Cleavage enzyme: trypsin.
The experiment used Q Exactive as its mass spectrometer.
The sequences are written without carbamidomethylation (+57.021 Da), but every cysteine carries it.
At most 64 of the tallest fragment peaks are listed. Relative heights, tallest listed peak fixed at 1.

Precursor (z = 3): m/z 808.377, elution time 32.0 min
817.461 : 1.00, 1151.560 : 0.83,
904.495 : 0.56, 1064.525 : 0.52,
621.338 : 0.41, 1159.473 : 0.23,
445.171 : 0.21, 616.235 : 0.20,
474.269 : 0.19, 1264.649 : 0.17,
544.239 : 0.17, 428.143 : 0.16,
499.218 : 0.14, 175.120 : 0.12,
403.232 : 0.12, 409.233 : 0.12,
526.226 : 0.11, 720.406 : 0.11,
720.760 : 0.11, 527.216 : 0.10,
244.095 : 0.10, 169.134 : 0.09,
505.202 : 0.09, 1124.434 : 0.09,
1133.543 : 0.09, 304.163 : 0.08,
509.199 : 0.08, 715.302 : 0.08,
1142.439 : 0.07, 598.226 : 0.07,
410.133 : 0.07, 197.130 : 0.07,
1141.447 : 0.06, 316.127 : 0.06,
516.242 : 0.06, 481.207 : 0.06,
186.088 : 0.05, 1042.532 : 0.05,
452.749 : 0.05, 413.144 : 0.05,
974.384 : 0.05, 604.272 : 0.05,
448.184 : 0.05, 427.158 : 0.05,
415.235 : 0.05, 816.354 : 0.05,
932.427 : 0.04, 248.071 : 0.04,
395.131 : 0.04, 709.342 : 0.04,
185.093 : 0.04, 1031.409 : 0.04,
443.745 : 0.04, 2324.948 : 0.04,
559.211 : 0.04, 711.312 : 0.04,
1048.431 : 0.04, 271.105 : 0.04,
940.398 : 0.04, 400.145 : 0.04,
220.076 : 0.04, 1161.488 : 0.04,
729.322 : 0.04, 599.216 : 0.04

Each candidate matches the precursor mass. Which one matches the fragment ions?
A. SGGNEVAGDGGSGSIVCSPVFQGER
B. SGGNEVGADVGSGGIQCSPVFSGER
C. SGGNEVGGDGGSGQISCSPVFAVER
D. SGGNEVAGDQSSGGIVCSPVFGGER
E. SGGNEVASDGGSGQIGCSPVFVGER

C.

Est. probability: 0.99
Peaks accounted for: 169.134 int(PV-CO); 175.120 y(1); 185.093 int(SP); 186.088 int(GQ); 197.130 int(PV); 220.076 int(SC-CO); 244.095 int(NE); 248.071 int(SC); 304.163 y(2); 316.127 b(4); 403.232 y(3); 409.233 y(7)++; 415.235 int(PVFA); 427.158 b(5)-H2O; 428.143 b(5)-NH3; 443.745 y(8)-H2O++; 445.171 b(5); 452.749 y(8)++; 474.269 y(4); 516.242 a(6); 526.226 b(6)-H2O; 527.216 b(6)-NH3; 544.239 b(6); 621.338 y(5); 720.406 y(6); 817.461 y(7); 904.495 y(8); 974.384 b(12); 1031.409 b(13); 1064.525 y(9); 1133.543 y(10)-H2O; 1141.447 b(14)-H2O; 1142.439 b(14)-NH3; 1151.560 y(10); 1159.473 b(14); 1264.649 y(11)